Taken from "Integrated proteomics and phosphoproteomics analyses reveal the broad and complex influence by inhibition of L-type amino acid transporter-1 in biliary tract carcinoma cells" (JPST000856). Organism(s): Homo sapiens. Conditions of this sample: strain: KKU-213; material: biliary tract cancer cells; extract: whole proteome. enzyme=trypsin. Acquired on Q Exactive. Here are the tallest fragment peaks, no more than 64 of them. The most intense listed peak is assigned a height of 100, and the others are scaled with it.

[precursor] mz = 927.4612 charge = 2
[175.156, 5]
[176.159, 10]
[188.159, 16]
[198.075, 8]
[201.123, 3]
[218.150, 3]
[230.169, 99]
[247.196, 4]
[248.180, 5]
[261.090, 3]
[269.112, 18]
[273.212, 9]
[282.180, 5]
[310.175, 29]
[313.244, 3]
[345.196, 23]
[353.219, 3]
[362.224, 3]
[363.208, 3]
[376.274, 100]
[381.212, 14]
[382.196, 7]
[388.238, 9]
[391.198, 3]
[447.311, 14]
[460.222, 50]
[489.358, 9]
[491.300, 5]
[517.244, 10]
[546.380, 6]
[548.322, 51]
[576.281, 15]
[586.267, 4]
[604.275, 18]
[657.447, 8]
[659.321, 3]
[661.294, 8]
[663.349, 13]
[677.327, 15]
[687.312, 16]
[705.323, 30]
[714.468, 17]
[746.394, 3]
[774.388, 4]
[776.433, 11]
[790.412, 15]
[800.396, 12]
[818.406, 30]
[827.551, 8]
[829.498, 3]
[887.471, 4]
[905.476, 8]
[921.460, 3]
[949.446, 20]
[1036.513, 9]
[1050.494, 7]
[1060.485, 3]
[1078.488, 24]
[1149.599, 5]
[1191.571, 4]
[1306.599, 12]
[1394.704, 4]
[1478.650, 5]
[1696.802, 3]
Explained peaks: 376.274 (y1), 491.300 (y2), 548.322 (y3), 663.349 (y4), 776.433 (y5), 905.476 (y6), 1036.513 (y7), 1149.599 (y8), 1394.704 (y11), 345.196 (b1), 460.222 (b2), 517.244 (b3), 604.275 (b4), 705.323 (b5), 818.406 (b6), 949.446 (b7), 1078.488 (b8), 1191.571 (b9), 1306.599 (b10), 1478.650 (b12), 887.471 (y6-H2O), 586.267 (b4-H2O), 687.312 (b5-H2O), 800.396 (b6-H2O), 1060.485 (b8-H2O), 576.281 (a4), 677.327 (a5), 790.412 (a6), 1050.494 (a8), 261.090 (internal ME), 230.169 (cleaved tag)
Sequence: [TMT6plex]-DDGSTLMEIDGDK[TMT6plex] - confident, 99%
Modifications: a TMT 6/10/11-plex tag on the N-terminus and a TMT 6/10/11-plex tag on K13
Formula: C71[13C]8H130N16[15N]2O30S
Calculated mass: 1852.9130 Da
Precursor mass error: -2.8 ppm
Matched intensity: 71%
Bond coverage: 12 of 12
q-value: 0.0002
Protein: Actin-like protein 6A (ACTL6A, O96019)
Neutral mass: 1852.908 Da
Stretches of unproven order: none